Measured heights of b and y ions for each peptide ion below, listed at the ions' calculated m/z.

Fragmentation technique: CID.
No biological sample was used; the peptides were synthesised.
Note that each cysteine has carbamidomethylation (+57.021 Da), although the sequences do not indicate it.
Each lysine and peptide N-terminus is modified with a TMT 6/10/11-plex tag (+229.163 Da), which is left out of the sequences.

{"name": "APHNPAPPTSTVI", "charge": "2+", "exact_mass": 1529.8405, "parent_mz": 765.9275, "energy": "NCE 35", "ions": [[817.452, 100, "b6"], [714.403, 75, "y7"], [700.380, 27, "b12 2+"], [649.362, 25, "b4"], [650.846, 14, "b11 2+"], [882.493, 11, "y9"], [535.319, 8, "b3"], [996.536, 6, "y10"], [457.756, 4, "b7 2+"], [556.806, 4, "b9 2+"], [600.322, 4, "b10 2+"], [1230.648, 4, "y12"], [301.207, 3, "b1"], [409.230, 3, "b6 2+"], [617.350, 3, "y6"], [746.415, 2, "b5"], [914.505, 2, "b7"], [1112.605, 1, "b9"]]}

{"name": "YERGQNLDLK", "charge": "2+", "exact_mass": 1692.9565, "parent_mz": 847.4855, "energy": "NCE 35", "ions": [[1205.611, 100, "b8"], [489.360, 76, "y2"], [603.309, 25, "b8 2+"], [586.851, 18, "y8 2+"], [1016.594, 10, "y7"], [376.276, 9, "y1"], [678.377, 6, "b3"], [1318.695, 6, "b9"], [604.387, 5, "y3"], [1090.584, 5, "b7"], [522.276, 4, "b2"], [659.851, 3, "b9 2+"], [717.471, 3, "y4"], [831.514, 3, "y5"], [977.500, 3, "b6"], [1172.695, 3, "y8"], [393.234, 2, "b1"], [1301.737, 2, "y9"], [735.399, 1, "b4"], [863.457, 1, "b5"]]}

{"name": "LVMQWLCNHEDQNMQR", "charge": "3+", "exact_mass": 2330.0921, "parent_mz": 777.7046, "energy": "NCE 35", "ions": [[701.422, 100, "b4"], [828.397, 93, "b11 2+"], [676.320, 86, "y5"], [920.389, 74, "y7"], [887.501, 70, "b5"], [1000.585, 57, "b6"], [791.346, 47, "y6"], [949.448, 46, "b13 2+"], [706.362, 45, "b9 2+"], [1057.448, 34, "y8"], [666.264, 29, "y10 2+"], [529.228, 28, "y8 2+"], [573.363, 25, "b3"], [442.323, 24, "b2"], [1274.659, 24, "b8"], [1078.997, 23, "b15 2+"], [1331.521, 23, "y10"], [1160.616, 22, "b7"], [1171.491, 22, "y9"], [892.427, 19, "b12 2+"], [548.261, 17, "y4"], [994.930, 17, "y15 2+"], [1014.968, 17, "b14 2+"], [343.254, 16, "b1"], [722.806, 14, "y11 2+"], [945.396, 12, "y14 2+"], [586.249, 11, "y9 2+"], [434.218, 8, "y3"], [815.846, 8, "y12 2+"], [770.884, 7, "b10 2+"], [1444.606, 6, "y11"], [303.178, 5, "y2"], [879.875, 5, "y13 2+"], [338.663, 1, "y5 2+"], [1630.685, 1, "y12"]]}

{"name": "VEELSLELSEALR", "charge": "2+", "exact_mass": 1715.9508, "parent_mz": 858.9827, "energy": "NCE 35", "ions": [[1029.567, 100, "b7"], [587.324, 87, "b3"], [688.399, 84, "y6"], [1017.557, 68, "y9"], [1130.642, 67, "y10"], [1388.727, 66, "y12"], [458.281, 60, "b2"], [700.408, 57, "b4"], [1259.684, 55, "y11"], [787.440, 49, "b5"], [1142.651, 37, "b8"], [329.239, 36, "b1"], [900.524, 33, "b6"], [359.240, 31, "y3"], [817.441, 30, "y7"], [930.525, 26, "y8"], [1429.762, 23, "b11"], [1358.725, 21, "b10"], [1542.846, 20, "b12"], [575.315, 18, "y5"], [1229.683, 14, "b9"], [488.283, 6, "y4"], [288.203, 5, "y2"]]}

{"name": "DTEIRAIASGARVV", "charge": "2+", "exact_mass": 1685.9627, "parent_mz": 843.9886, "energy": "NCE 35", "ions": [[671.894, 100, "y13 2+"], [735.915, 27, "b12 2+"], [556.849, 24, "y11 2+"], [785.449, 21, "b13 2+"], [622.346, 8, "b10 2+"], [575.287, 7, "b3"], [1112.690, 7, "y11"], [772.468, 6, "y8"], [501.314, 4, "y5"], [659.383, 4, "y7"], [345.197, 3, "b1"], [386.737, 2, "y8 2+"], [446.245, 2, "b2"], [500.307, 2, "y10 2+"], [588.346, 2, "y6"], [621.370, 2, "y12 2+"], [657.864, 2, "b11 2+"], [688.371, 2, "b4"], [1342.780, 2, "y13"], [373.256, 1, "y3"]]}

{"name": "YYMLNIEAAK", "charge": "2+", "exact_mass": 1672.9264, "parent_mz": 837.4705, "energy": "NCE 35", "ions": [[647.393, 100, "y4"], [914.464, 100, "b5"], [518.350, 93, "y3"], [874.520, 89, "y6"], [1156.591, 89, "b7"], [1281.707, 87, "y9"], [687.337, 84, "b3"], [800.421, 81, "b4"], [1027.548, 81, "b6"], [987.604, 68, "y7"], [556.297, 67, "b2"], [1118.644, 63, "y8"], [393.234, 58, "b1"], [376.276, 56, "y1"], [760.477, 56, "y5"], [1227.628, 45, "b8"], [447.313, 42, "y2"], [1298.665, 41, "b9"]]}

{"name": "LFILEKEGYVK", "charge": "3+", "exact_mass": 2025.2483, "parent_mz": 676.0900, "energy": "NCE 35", "ions": [[842.508, 100, "y10 2+"], [591.368, 71, "y6 2+"], [695.429, 51, "y4"], [666.421, 44, "b7 2+"], [712.432, 38, "y8 2+"], [768.974, 38, "y9 2+"], [776.463, 31, "b9 2+"], [490.323, 24, "b2"], [655.890, 23, "y7 2+"], [343.254, 22, "b1"], [376.276, 22, "y1"], [845.533, 22, "b5"], [603.407, 19, "b3"], [825.997, 18, "b10 2+"], [601.899, 17, "b6 2+"], [475.344, 15, "y2"], [824.472, 15, "y5"], [716.491, 11, "b4"], [638.407, 8, "y3"], [694.931, 2, "b8 2+"], [1181.729, 2, "y6"], [1423.856, 1, "y8"]]}

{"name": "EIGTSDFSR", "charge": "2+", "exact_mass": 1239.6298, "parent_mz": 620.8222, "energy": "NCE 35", "ions": [[832.425, 100, "b6"], [409.219, 80, "y3"], [359.213, 18, "b1"], [882.432, 17, "y8"], [769.348, 15, "y7"], [472.297, 9, "b2"], [979.493, 9, "b7"], [1066.525, 8, "b8"], [529.318, 4, "b3"], [630.366, 4, "b4"], [717.398, 3, "b5"], [524.246, 2, "y4"], [712.326, 2, "y6"], [175.119, 1, "y1"]]}

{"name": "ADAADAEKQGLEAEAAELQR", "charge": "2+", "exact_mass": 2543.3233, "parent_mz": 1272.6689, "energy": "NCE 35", "ions": [[936.505, 100, "y15 2+"], [1065.055, 99, "y18 2+"], [673.335, 41, "b5"], [1186.606, 33, "y11"], [887.458, 26, "y8"], [687.378, 20, "y6"], [416.234, 19, "b2"], [1872.002, 17, "y15"], [1185.613, 15, "b19 2+"], [1122.569, 14, "y19 2+"], [1671.923, 12, "y13"], [873.415, 11, "b7"], [1230.673, 11, "b8"], [1358.732, 11, "b9"], [1657.880, 10, "b12"], [1016.501, 9, "y9"], [836.465, 7, "y13 2+"], [929.483, 7, "b14 2+"], [1000.520, 7, "b16 2+"], [1314.665, 7, "y12"], [1857.959, 7, "b14"], [558.308, 6, "b4"], [1121.584, 6, "b18 2+"], [487.271, 5, "b3"], [744.373, 5, "b6"], [816.421, 5, "y7"], [1129.585, 5, "y10"], [1528.837, 5, "b11"], [616.341, 4, "y5"], [829.443, 4, "b12 2+"], [900.986, 4, "y14 2+"], [1029.537, 4, "y17 2+"], [1415.753, 4, "b10"], [545.304, 3, "y4"], [965.002, 3, "b15 2+"], [994.018, 3, "y16 2+"], [1800.965, 3, "y14"], [1728.917, 2, "b13"], [1987.029, 2, "y16"], [764.922, 1, "b11 2+"], [1928.997, 1, "b15"], [2000.034, 1, "b16"]]}

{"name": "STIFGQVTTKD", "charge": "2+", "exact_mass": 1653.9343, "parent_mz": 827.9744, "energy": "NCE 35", "ions": [[761.456, 100, "b10 2+"], [1124.615, 90, "y8"], [977.547, 85, "y7"], [693.398, 60, "y4"], [792.466, 60, "y5"], [678.402, 50, "b4"], [863.482, 50, "b6"], [531.334, 45, "b3"], [962.551, 40, "b7"], [418.250, 35, "b2"], [592.350, 25, "y3"], [735.424, 25, "b5"], [1237.699, 20, "y9"], [1338.747, 20, "y10"], [491.303, 15, "y2"], [1063.599, 15, "b8"], [1164.646, 15, "b9"], [317.202, 10, "b1"], [669.877, 10, "y10 2+"], [920.525, 10, "y6"]]}

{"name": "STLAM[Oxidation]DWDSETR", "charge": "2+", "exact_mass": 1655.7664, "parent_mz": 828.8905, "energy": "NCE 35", "ions": [[793.348, 100, "y6"], [492.241, 72, "y4"], [864.433, 59, "b6"], [1165.540, 54, "b8"], [276.167, 21, "y2"], [1381.614, 21, "b10"], [531.334, 15, "b3"], [602.371, 13, "b4"], [1126.447, 11, "y9"], [908.374, 8, "y7"], [1050.513, 8, "b7"], [749.406, 7, "b5"], [418.250, 6, "b2"], [607.268, 6, "y5"], [317.202, 5, "b1"], [1055.410, 5, "y8"], [1340.579, 5, "y11"], [1482.662, 5, "b11"], [1239.531, 4, "y10"], [1252.572, 3, "b9"], [405.209, 2, "y3"], [563.727, 1, "y9 2+"]]}